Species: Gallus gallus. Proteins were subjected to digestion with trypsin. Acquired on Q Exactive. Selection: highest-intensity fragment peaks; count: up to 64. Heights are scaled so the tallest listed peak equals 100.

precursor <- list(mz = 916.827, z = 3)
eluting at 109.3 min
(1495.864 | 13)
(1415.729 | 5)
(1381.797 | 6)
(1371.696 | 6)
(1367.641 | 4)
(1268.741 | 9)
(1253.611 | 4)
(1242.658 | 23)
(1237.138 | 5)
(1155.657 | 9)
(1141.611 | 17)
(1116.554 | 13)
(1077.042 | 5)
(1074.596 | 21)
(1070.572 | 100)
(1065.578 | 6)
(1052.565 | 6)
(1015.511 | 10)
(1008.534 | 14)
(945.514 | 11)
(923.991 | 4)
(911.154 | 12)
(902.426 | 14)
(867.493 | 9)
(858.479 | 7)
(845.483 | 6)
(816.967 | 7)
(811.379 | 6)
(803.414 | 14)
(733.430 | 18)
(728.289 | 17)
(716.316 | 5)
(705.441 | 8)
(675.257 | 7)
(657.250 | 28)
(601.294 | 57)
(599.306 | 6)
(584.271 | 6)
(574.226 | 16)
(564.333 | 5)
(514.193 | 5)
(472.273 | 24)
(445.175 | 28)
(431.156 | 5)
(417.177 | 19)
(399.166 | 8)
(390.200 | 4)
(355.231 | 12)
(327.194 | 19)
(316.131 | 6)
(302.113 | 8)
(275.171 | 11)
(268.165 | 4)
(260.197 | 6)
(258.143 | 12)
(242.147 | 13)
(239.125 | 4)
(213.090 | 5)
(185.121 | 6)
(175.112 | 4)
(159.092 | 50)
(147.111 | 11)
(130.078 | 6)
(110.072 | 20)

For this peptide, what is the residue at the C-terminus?
K, that is, lysine.

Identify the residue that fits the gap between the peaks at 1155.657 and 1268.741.
The spacing comes out at 113.084. That corresponds to leucine or isoleucine (L/I), residue mass 113.084.

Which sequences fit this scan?
1. LAGLLQHPDPIIINHTISVDPNDQK, 0.99

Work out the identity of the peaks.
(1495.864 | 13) b14
(1415.729 | 5) none
(1381.797 | 6) b13
(1371.696 | 6) none
(1367.641 | 4) y12
(1268.741 | 9) b12
(1253.611 | 4) y11
(1242.658 | 23) none
(1237.138 | 5) none
(1155.657 | 9) b11
(1141.611 | 17) none
(1116.554 | 13) y10
(1077.042 | 5) y19^2+
(1074.596 | 21) b20^2+
(1070.572 | 100) none
(1065.578 | 6) b20-H2O^2+
(1052.565 | 6) none
(1015.511 | 10) y9
(1008.534 | 14) y18^2+
(945.514 | 11) b9
(923.991 | 4) none
(911.154 | 12) precursor-NH3^3+
(902.426 | 14) y8
(867.493 | 9) b16^2+
(858.479 | 7) b16-H2O^2+
(845.483 | 6) none
(816.967 | 7) b15^2+
(811.379 | 6) none
(803.414 | 14) none
(733.430 | 18) b7
(728.289 | 17) none
(716.316 | 5) y6
(705.441 | 8) a7
(675.257 | 7) none
(657.250 | 28) none
(601.294 | 57) y5
(599.306 | 6) none
(584.271 | 6) y5-NH3
(574.226 | 16) none
(564.333 | 5) none
(514.193 | 5) none
(472.273 | 24) none
(445.175 | 28) none
(431.156 | 5) none
(417.177 | 19) none
(399.166 | 8) none
(390.200 | 4) y3
(355.231 | 12) b4
(327.194 | 19) none
(316.131 | 6) none
(302.113 | 8) none
(275.171 | 11) y2
(268.165 | 4) none
(260.197 | 6) none
(258.143 | 12) y2-NH3
(242.147 | 13) b3
(239.125 | 4) none
(213.090 | 5) none
(185.121 | 6) none
(175.112 | 4) none
(159.092 | 50) none
(147.111 | 11) y1
(130.078 | 6) none
(110.072 | 20) imm(H)

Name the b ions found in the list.
b3, b4, b7, b9, b11, b12, b13, b14, b15, b16 and b20.

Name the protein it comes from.
SWI/SNF related BAF chromatin remodeling complex subunit D2 (SMARCD2, A0A8V1A5P7), residues 404 to 428.

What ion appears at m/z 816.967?
At m/z 816.967 the ion is b15^2+, which denotes the first 15 residues (LAGLLQHPDPIIINH), charge 2+.